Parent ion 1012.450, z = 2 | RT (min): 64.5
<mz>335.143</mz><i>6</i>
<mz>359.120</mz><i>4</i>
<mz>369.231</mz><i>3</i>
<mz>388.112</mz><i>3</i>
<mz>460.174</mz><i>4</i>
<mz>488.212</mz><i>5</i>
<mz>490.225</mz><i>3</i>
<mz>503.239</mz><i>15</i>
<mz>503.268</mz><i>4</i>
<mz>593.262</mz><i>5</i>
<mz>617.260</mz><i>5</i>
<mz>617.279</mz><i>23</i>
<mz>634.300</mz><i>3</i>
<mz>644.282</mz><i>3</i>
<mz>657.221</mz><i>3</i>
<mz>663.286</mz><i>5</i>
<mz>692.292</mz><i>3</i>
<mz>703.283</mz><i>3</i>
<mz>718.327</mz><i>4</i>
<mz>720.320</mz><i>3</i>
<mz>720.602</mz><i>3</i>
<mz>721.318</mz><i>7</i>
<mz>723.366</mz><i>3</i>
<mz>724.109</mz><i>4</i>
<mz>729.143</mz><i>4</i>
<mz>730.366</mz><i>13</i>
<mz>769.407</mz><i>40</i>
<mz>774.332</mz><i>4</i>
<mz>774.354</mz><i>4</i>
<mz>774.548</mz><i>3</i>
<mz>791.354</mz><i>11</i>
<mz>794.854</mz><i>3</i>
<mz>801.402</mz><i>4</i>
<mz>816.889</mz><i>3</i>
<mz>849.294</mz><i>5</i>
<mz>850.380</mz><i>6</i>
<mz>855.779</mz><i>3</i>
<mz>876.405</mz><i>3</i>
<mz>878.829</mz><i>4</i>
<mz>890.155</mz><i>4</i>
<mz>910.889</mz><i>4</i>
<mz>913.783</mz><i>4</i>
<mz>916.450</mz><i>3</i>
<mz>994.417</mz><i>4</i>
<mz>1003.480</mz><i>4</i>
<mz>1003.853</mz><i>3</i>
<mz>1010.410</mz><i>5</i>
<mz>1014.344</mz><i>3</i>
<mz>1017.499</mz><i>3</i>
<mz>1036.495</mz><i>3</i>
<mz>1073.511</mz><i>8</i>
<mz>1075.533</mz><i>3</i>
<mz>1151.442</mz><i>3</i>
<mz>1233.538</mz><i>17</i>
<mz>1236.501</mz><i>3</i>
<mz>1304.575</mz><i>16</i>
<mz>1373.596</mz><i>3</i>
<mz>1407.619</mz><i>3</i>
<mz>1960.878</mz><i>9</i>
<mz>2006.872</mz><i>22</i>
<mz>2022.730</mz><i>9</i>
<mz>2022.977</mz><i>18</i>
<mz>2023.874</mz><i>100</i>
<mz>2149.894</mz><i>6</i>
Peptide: NDETLFAC(cam)GTNALNPAC(cam)R
Probability correct: 0.99
Mods: carbamidomethylation on C8 and carbamidomethylation on C17
Calculated monoisotopic mass: 2022.8888 Da
Share of listed intensity explained: 29%
Bond coverage: 10 of 17
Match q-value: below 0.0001
Residues whose order the peaks leave open: N1-E3, L5-F6, G9-N11, P15-A16, C17-R18
Matched peaks: 617.28: y5, 1233.54: y11, 1304.58: y12, 503.24: y4, 730.37: y6, 791.35: b7, 1073.51: y10, 335.14: y2, 801.40: y7, 460.17: b4, 359.12: b3, 774.35: y14-NH3++, 774.33: b7-NH3, 720.32: b6, 644.28: y12-NH3++, 703.28: b6-NH3, 1407.62: b13

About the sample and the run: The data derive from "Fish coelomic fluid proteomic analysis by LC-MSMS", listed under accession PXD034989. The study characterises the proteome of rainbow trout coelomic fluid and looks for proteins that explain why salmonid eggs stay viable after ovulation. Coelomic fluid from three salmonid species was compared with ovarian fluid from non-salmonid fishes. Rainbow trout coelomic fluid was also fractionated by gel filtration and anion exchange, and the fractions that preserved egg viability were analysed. Protein digestion was performed with trypsin. MS used: timsTOF Pro.